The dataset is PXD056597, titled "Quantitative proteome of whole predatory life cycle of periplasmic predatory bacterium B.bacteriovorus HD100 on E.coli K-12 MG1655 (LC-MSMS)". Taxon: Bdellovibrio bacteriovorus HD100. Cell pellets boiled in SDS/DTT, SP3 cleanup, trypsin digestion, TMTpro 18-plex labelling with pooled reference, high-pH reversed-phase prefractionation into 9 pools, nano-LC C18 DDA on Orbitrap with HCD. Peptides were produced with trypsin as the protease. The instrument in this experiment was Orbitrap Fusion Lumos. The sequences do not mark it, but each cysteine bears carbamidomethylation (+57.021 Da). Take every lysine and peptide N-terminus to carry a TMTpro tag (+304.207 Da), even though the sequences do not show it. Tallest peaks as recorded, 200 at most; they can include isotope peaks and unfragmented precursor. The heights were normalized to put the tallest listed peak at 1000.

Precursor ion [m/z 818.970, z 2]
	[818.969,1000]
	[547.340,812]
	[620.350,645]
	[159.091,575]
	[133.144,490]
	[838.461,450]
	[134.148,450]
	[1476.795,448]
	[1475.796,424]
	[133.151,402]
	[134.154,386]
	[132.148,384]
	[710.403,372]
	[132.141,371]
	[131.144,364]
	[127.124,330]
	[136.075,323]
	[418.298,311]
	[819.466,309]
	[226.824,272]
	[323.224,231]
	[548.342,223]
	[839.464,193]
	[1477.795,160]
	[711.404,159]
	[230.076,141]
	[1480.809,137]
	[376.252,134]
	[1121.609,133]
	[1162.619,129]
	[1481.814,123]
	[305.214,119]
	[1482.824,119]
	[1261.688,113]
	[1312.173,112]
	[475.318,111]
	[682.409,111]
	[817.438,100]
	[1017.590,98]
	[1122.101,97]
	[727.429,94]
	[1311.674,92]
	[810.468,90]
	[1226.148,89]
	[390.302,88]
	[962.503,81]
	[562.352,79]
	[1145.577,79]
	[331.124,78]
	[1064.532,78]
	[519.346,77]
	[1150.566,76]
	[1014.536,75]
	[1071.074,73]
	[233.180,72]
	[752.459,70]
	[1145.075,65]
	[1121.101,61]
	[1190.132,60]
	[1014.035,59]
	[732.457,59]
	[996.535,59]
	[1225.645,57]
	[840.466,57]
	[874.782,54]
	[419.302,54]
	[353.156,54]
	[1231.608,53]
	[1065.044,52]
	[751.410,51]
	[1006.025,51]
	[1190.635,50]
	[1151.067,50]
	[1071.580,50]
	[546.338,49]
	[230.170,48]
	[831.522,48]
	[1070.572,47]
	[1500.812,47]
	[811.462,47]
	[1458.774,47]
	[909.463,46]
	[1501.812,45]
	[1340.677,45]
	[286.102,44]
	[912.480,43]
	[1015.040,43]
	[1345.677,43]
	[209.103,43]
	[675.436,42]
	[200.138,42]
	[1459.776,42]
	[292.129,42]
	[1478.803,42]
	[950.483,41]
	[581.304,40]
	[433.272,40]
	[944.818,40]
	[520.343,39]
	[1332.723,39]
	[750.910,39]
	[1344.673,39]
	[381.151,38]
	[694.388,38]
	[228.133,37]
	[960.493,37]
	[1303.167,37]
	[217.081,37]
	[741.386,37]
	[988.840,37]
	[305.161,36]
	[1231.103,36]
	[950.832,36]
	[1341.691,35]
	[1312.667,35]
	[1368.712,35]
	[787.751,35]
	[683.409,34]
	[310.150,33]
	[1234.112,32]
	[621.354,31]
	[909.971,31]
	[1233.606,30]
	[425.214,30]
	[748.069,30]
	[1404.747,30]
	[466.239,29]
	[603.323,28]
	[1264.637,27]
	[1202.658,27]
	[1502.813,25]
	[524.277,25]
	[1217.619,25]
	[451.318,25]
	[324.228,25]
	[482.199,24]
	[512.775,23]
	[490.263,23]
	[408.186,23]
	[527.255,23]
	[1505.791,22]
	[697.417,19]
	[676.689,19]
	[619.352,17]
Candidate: AVSIGVADGAGIFR, probability 99%
Modified residues: only the fixed ones
Calculated mass: 1635.9269 Da
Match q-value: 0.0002
From protein: Uncharacterized protein (Bd0551, Q6MQC4)
Observed mass: 1635.925 Da
Residues the ladder does not order: A7-D8, G9-G11, I12-R14
Ions assigned: 620.350 [y6], 962.503 [y10], 1162.619 [y12], 1261.688 [y13], 376.252 [b1], 475.318 [b2], 562.352 [b3], 675.436 [b4], 732.457 [b5], 831.522 [b6], 1017.590 [b8], 1202.658 [b11], 305.161 [y2-NH3], 603.323 [y6-NH3], 818.969 [precursor(2+)], 305.214 [whole tag], 127.124 [tag reporter], 131.144 [tag reporter], 132.141 [tag reporter], 132.148 [tag reporter], 133.144 [tag reporter], 133.151 [tag reporter], 134.148 [tag reporter], 134.154 [tag reporter], 621.354 [y6 isotope], 819.466 [precursor(2+) isotope]